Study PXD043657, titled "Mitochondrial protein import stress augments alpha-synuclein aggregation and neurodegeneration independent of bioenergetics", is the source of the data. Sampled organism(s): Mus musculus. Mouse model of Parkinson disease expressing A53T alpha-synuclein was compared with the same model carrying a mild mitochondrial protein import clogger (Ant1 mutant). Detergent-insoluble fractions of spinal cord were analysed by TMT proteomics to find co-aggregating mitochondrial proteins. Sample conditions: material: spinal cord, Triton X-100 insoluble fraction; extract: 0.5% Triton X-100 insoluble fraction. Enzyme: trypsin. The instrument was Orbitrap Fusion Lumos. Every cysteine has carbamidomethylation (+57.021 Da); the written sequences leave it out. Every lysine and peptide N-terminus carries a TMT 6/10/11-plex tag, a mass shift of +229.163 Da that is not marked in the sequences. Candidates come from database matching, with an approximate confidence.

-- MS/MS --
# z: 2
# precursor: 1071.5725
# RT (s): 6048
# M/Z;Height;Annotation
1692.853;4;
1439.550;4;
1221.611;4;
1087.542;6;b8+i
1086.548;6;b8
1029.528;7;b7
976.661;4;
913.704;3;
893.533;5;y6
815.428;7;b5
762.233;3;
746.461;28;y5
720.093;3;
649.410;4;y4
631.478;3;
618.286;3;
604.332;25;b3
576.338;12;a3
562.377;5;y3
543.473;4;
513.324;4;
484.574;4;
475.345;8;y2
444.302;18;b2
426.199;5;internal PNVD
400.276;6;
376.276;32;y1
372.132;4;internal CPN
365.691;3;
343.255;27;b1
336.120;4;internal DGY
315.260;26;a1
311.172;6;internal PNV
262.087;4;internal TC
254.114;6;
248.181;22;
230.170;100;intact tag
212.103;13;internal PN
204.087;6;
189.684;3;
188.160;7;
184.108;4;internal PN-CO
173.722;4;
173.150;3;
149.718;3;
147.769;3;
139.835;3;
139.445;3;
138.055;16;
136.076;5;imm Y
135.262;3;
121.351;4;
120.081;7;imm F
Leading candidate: ITCPNVDGYFPSSVK - secure, 99%
Monoisotopic mass: 2141.1233 Da
Precursor error: +3.3 ppm
Share of listed intensity explained: 72%
Cleavages seen: 12 of 14
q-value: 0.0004
From protein: Interleukin-1 receptor accessory protein (Il1rap, Q61730)
Residues: 158-172
Organism: Mus musculus
Order taken from the database: P4-N5, V6-D7